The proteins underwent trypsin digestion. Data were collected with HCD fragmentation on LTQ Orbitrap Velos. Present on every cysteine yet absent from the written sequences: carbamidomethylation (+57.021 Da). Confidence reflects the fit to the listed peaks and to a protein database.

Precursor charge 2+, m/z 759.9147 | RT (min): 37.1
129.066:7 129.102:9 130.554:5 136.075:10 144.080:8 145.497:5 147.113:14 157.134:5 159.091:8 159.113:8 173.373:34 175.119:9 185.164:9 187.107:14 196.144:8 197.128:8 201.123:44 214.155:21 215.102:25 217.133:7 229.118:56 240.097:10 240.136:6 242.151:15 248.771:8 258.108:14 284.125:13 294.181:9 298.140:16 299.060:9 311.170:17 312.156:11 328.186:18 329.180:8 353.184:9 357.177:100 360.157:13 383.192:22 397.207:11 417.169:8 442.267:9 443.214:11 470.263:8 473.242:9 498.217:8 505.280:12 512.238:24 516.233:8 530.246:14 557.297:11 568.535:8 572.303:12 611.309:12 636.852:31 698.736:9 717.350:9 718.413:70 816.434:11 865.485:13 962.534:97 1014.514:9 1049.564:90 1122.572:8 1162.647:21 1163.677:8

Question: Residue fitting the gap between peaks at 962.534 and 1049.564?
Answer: The interval measures 87.030 and matches serine (S), residue mass 87.032.

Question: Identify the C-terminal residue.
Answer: Lysine, i.e. K.

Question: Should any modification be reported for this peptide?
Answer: None to report.

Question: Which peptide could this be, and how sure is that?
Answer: VEQISPFPFDLVK - 0.99

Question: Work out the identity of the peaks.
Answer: 129.10 = y1-18, 147.11 = y1, 201.12 = a2, 214.16 = QI-28 internal, 229.12 = b2, 240.10 = EQ-18 internal, 242.15 = QI internal, 258.11 = EQ internal, 328.19 = DLV internal, 329.18 = a3, 357.18 = b3, 360.16 = PFD internal, 442.27 = a4, 470.26 = b4, 473.24 = PFDL internal, 557.30 = b5, 636.85 = y11-18(2+), 718.41 = y6, 865.49 = y7, 962.53 = y8, 1049.56 = y9, 1162.65 = y10

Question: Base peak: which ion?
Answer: Ion b3 is the peak at m/z 357.177: the first 3 residues (VEQ), charge 1+.

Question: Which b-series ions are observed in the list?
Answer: b2, b3, b4 and b5.

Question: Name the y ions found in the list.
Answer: y1, y6, y7, y8, y9 and y10.